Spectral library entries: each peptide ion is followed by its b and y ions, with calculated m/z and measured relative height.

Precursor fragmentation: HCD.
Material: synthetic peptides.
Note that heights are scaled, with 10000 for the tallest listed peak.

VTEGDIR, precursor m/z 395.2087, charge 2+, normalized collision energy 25
m/z: 175.119; Int: 847 y1
m/z: 201.123; Int: 2472 b2
m/z: 288.203; Int: 1635 y2
m/z: 295.151; Int: 26 y5 2+
m/z: 345.674; Int: 1052 y6 2+
m/z: 387.187; Int: 62 b4
m/z: 403.230; Int: 228 y3
m/z: 460.251; Int: 3721 y4
m/z: 589.294; Int: 10000 y5
m/z: 690.342; Int: 6587 y6

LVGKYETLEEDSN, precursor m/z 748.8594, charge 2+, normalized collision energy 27
m/z: 133.061; Int: 9307 y1
m/z: 213.160; Int: 6948 b2
m/z: 220.093; Int: 10000 y2
m/z: 270.181; Int: 458 b3
m/z: 335.120; Int: 3291 y3
m/z: 396.219; Int: 96 b7 2+
m/z: 398.276; Int: 1095 b4
m/z: 452.761; Int: 205 b8 2+
m/z: 464.162; Int: 2766 y4
m/z: 517.282; Int: 972 b9 2+
m/z: 561.340; Int: 1392 b5
m/z: 581.803; Int: 886 b10 2+
m/z: 593.205; Int: 2476 y5
m/z: 639.317; Int: 2219 b11 2+
m/z: 642.783; Int: 232 y11 2+
m/z: 682.833; Int: 1943 b12 2+
m/z: 690.382; Int: 3647 b6
m/z: 706.289; Int: 963 y6
m/z: 791.430; Int: 2512 b7
m/z: 807.337; Int: 1105 y7
m/z: 904.514; Int: 4263 b8
m/z: 936.379; Int: 186 y8
m/z: 1033.556; Int: 3589 b9
m/z: 1099.443; Int: 236 y9
m/z: 1162.599; Int: 2401 b10
m/z: 1227.538; Int: 201 y10
m/z: 1277.626; Int: 2964 b11
m/z: 1284.559; Int: 4453 y11
m/z: 1364.658; Int: 1215 b12
m/z: 1383.627; Int: 338 y12

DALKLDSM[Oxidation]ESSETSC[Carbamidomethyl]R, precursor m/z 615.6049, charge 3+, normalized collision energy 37
m/z: 175.119; Int: 10000 y1
m/z: 187.071; Int: 3730 b2
m/z: 300.155; Int: 961 b3
m/z: 422.182; Int: 1602 y3
m/z: 523.229; Int: 3706 y4
m/z: 652.272; Int: 1495 y5
m/z: 656.361; Int: 1080 b6
m/z: 743.393; Int: 1512 b7
m/z: 826.336; Int: 1171 y7
m/z: 955.379; Int: 779 y8

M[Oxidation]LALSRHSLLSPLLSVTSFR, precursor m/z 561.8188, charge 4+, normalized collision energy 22
m/z: 175.119; Int: 185 y1
m/z: 255.637; Int: 489 y4 2+
m/z: 305.171; Int: 598 y5 2+
m/z: 322.187; Int: 511 y2
m/z: 348.687; Int: 767 y6 2+
m/z: 405.229; Int: 931 y7 2+
m/z: 409.219; Int: 1774 y3
m/z: 409.229; Int: 1774 b11 3+
m/z: 441.580; Int: 565 b12 3+
m/z: 479.275; Int: 224 b13 3+
m/z: 510.267; Int: 9272 y4
m/z: 516.969; Int: 890 b14 3+
m/z: 545.980; Int: 1473 b15 3+
m/z: 569.824; Int: 259 b10 2+
m/z: 609.336; Int: 1984 y5
m/z: 612.685; Int: 893 b17 3+
m/z: 613.340; Int: 2236 b11 2+
m/z: 661.866; Int: 290 b12 2+
m/z: 696.367; Int: 4805 y6
m/z: 718.408; Int: 10000 b13 2+
m/z: 774.950; Int: 3662 b14 2+
m/z: 809.452; Int: 5029 y7
m/z: 818.466; Int: 2471 b15 2+